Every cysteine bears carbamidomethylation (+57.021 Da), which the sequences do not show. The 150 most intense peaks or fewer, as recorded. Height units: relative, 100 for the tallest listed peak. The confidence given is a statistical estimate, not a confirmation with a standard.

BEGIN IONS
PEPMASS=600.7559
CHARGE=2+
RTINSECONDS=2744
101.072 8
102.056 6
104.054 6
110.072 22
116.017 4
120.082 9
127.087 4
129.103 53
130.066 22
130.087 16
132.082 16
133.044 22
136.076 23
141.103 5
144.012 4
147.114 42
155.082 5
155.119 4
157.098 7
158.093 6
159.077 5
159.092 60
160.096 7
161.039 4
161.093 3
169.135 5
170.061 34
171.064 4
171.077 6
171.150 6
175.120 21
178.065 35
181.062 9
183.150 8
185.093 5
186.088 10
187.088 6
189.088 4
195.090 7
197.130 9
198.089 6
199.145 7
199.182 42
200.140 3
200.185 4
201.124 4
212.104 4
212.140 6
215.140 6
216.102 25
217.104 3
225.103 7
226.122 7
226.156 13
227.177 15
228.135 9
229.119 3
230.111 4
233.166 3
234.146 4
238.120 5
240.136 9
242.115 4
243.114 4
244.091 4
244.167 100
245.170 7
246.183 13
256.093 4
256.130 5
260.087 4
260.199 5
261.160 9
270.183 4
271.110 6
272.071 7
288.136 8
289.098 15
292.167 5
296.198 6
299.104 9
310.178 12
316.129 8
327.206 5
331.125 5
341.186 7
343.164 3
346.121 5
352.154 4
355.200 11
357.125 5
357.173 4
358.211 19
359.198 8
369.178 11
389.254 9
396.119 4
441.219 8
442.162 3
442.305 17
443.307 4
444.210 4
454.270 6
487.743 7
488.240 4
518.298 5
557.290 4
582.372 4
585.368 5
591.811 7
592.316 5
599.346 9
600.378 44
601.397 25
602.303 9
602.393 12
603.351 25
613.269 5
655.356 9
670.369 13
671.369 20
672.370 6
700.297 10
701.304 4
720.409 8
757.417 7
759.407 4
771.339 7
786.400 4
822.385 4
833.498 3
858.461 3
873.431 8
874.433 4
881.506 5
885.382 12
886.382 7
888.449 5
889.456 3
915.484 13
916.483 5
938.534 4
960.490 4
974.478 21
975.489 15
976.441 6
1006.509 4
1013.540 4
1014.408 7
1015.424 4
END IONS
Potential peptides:
1. WENASGDMYK: 0.99
Formula: C52H73N13O18S
Precursor error: +4.6 ppm
Explained intensity: 20%
Backbone bonds with an ion: 7 of 9
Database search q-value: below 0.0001
Species: Candida albicans
Precursor neutral mass: 1199.497 Da
Order not shown by the fragments: W1-E2, G6-D7
Annotation: 102.056 [immonium E] | 104.054 [immonium M] | 129.103 [y1-H2O] | 130.087 [y1-NH3] | 136.076 [immonium Y] | 147.114 [y1] | 159.092 [immonium W] | 160.096 [immonium W iso1] | 288.136 [a2] | 292.167 [y2-H2O] | 310.178 [y2] | 316.129 [b2] | 441.219 [y3] | 613.269 [y5] | 700.297 [y6] | 701.304 [y6 iso1] | 771.339 [y7] | 885.382 [y8] | 886.382 [y8 iso1]

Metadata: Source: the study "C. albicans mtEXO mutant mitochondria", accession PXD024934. The material is from Candida albicans. Conditions of this sample: material: isolated mitochondria; extract: FASP trypsin digest. Enzymatic digestion was performed using trypsin. Acquisition: HCD on LTQ Orbitrap Elite.